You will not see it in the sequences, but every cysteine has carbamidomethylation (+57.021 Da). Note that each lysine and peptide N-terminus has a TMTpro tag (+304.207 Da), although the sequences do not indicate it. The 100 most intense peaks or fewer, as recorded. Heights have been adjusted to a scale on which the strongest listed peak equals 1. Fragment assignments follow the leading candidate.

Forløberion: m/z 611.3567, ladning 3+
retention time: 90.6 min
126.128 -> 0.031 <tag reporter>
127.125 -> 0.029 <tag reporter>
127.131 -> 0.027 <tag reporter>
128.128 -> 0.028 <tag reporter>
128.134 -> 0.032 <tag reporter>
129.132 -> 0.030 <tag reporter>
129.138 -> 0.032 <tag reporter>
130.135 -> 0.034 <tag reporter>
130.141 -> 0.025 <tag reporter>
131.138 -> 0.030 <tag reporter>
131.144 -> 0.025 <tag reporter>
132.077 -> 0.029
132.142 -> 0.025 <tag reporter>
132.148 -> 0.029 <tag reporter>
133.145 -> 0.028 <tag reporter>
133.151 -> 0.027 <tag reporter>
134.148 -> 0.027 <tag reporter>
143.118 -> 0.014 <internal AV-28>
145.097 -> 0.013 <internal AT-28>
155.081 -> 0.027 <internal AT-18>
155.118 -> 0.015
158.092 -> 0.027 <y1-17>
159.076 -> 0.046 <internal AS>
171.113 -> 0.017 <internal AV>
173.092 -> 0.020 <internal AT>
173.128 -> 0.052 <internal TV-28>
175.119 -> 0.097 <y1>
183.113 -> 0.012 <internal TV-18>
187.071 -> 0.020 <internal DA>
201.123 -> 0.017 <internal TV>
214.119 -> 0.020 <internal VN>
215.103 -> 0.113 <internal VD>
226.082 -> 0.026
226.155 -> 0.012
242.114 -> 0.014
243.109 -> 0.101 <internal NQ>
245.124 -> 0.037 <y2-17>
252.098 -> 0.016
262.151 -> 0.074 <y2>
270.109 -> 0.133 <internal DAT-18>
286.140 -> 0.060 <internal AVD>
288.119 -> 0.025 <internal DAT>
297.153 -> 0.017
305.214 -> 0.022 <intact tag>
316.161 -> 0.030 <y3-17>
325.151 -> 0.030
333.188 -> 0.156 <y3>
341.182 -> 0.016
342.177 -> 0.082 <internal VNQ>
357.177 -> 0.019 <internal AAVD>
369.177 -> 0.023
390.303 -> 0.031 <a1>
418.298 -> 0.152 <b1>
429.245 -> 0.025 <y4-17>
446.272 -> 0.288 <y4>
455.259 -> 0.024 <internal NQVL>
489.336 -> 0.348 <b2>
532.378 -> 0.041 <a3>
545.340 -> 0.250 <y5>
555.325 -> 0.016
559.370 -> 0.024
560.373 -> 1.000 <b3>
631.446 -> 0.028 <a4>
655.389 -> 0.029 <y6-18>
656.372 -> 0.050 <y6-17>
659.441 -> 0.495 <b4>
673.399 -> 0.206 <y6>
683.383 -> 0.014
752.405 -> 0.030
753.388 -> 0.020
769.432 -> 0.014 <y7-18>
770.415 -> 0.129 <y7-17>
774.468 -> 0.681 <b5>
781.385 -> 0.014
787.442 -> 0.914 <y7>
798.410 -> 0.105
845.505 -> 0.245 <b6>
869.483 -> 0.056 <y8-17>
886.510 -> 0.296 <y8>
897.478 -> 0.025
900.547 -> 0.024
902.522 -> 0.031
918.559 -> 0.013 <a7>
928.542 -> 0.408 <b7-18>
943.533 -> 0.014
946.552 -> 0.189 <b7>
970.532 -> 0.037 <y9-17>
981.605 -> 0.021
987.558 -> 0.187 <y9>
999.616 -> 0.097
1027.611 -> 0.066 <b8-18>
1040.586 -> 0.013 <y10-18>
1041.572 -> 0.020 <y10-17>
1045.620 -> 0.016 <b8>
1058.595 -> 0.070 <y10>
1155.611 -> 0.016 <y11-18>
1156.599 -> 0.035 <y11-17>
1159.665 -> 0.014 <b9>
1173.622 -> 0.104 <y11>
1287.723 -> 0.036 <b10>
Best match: LAAVDATVNQVLASR - 99%
Formula: C73[13C]7H139N21[15N]2O25
Mass error: -0.3 ppm
Share of listed intensity explained: 93%
Bonds covered: 14 of 14
Protein: Protein disulfide-isomerase A6 (Pdia6, Q63081)
Position in protein: 217-231
Species: Rattus norvegicus
Measured neutral mass: 1831.048 Da
Order not fixed by the main ion series: none

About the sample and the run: The sample was prepared from Rattus norvegicus. The sample: material: hippocampus; time: young adult (8 weeks old at start); tmt mix: ethanol gavage and water gavage rats; fraction: 11. Protease used: trypsin. Instrument of acquisition: Q Exactive HF.